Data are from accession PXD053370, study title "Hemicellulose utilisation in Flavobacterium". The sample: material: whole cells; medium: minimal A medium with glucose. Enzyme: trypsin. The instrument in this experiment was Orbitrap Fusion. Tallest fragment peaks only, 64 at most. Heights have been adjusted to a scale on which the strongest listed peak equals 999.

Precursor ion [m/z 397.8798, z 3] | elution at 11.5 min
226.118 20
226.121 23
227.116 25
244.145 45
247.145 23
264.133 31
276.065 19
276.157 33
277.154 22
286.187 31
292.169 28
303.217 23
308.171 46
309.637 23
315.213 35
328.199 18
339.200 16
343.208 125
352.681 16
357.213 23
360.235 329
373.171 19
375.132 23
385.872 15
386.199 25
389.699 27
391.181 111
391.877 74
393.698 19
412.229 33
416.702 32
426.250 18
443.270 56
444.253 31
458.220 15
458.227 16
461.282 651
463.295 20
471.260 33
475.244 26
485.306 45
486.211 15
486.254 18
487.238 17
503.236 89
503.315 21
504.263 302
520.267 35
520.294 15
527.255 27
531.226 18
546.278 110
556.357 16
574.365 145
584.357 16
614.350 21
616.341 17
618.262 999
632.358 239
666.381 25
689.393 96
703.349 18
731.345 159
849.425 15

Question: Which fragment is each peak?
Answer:
| m/z | ion |
|---|---|
| 227.116 | b2-NH3 |
| 244.145 | b2 |
| 276.065 | internal-C[Carbamidomethyl]D |
| 286.187 | y2-NH3 |
| 303.217 | y2 |
| 309.637 | b5++ |
| 315.213 | a3 |
| 343.208 | b3 |
| 360.235 | y3 |
| 375.132 | internal-VC[Carbamidomethyl]D |
| 391.877 | p-H2O+++ |
| 416.702 | b7++ |
| 443.270 | y4-H2O |
| 444.253 | y4-NH3 |
| 461.282 | y4 |
| 475.244 | a4 |
| 486.211 | b4-NH3 |
| 503.236 | b4 |
| 556.357 | y5-H2O |
| 574.365 | y5 |
| 618.262 | b5 |
| 689.393 | y6 |
| 703.349 | a6 |
| 731.345 | b6 |
| 849.425 | y7 |

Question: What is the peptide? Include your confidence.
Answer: SRVC[Carbamidomethyl]DLTGKR [0.99]

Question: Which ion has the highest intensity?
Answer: The ion b5 gives the peak at m/z 618.262; it corresponds to the first 5 residues (SRVCD), charge 1+.

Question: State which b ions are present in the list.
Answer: b2, b3, b4, b5, b6 and b7.